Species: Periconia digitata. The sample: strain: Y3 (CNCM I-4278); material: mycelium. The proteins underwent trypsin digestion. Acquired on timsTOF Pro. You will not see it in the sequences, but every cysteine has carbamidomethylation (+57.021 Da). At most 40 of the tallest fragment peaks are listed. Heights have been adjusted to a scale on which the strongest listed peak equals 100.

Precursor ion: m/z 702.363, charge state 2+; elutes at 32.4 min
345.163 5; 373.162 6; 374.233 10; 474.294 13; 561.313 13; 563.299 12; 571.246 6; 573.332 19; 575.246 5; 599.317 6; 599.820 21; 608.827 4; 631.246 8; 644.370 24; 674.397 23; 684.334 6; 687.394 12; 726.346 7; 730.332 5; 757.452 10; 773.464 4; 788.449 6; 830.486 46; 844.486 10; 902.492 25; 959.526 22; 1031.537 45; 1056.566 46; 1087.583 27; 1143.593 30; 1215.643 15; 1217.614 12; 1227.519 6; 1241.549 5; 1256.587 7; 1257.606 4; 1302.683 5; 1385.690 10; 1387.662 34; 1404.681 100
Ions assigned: y4 561.313, y5 +L 674.397, y6 +V 773.464, y7 +G 830.486, y8 +E 959.526, y9 +Q 1087.583, y10 +Q 1215.643, y11 +S 1302.683, b7 730.332, y10-H2O^2 599.317
Best hit: TSQQEGVLSLWR
Certainty: confident
Lower-ranked matches: none close
Modified residues: none
Formula: C61H98N18O20
Monoisotopic mass: 1402.7205 Da
Share of listed intensity explained: 25%
Cleavages seen: 8 of 11
Protein's organism: Periconia digitata
Precursor neutral mass: 1402.711 Da
Order not fixed by the main ion series: S9-R12
Apparently also in the isolation window: FDSPDSIAGLVER, charge 2, m/z 703.35; its peaks: y5 573.332, y6 644.370, y7 757.452, y8 844.486, y10 1056.566, y11 1143.593